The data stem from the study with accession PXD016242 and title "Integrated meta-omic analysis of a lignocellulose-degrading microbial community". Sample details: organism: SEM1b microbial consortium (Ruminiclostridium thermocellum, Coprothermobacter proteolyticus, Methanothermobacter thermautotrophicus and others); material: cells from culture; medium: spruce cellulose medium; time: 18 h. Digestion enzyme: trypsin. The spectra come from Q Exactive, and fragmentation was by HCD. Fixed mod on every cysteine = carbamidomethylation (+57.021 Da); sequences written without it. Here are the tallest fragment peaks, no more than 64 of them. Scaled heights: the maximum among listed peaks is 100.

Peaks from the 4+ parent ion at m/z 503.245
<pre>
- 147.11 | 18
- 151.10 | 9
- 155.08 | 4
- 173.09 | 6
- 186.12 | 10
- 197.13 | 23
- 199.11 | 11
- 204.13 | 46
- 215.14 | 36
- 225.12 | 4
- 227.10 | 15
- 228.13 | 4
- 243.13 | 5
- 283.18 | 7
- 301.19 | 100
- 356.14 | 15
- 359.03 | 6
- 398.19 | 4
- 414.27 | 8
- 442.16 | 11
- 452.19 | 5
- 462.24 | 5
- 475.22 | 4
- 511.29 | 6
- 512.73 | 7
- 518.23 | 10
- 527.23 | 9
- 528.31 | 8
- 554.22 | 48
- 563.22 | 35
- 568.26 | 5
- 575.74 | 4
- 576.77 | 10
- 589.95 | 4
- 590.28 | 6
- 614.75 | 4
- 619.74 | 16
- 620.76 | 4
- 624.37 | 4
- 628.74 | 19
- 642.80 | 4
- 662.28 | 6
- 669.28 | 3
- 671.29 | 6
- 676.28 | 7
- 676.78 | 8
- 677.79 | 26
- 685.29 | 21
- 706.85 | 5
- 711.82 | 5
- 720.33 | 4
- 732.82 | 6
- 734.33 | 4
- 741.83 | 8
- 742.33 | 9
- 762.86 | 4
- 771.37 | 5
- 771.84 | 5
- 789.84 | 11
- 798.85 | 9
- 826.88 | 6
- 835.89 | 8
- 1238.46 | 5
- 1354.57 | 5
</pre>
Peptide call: ELPEEFLNDMILNLPGK with a calcium ion in place of two protons (+37.947 Da) (unlocalised) - high, 90%
From protein: Citrate synthase (Cthe_3027, A3DJU4)
Position in protein: 128-144
Species: Acetivibrio thermocellus
Peak assignments: 301.19 -> y3, 204.13 -> y2, 215.14 -> a2, 147.11 -> y1, 356.14 -> PEE internal, 576.77 -> y10++, 186.12 -> y2-H2O, 151.10 -> y3++, 835.89 -> y14++, 414.27 -> y4, 528.31 -> y5, 283.18 -> y3-H2O, 826.88 -> y14-H2O++, 511.29 -> y5-NH3, 568.26 -> y10-NH3++, 771.37 -> y13++, 243.13 -> b2, 1238.46 -> b10-H2O, 706.85 -> y12++, 225.12 -> b2-H2O, 624.37 -> y6-NH3